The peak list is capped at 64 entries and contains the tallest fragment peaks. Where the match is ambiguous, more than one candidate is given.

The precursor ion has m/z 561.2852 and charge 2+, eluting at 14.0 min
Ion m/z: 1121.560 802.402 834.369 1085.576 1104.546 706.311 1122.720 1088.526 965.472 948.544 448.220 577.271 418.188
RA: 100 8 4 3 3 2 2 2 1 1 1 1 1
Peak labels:
577.271: b5
706.311: b6
802.402: y7
834.369: b7
Peptide call: YRGAEEQLR
Estimated confidence: fairly confident, 85%
Lower-ranked matches: something unlisted (doubtful, 15%)
Modifications: none
Chemical formula: C47H76N16O16
Share of listed intensity explained: 12%
Bonds covered: 4 of 8
Protein match: Periplakin (PPL, O60437)
Organism: Homo sapiens
Order not fixed by the main ion series: Y1-R2, G3-E5, L8-R9

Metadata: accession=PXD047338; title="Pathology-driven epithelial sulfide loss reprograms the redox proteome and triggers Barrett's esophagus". The sample under study is from Homo sapiens. Recorded for this sample: material: esophageal biopsy. The digesting enzyme was trypsin. Measurements were performed with timsTOF Pro 2 as the instrument.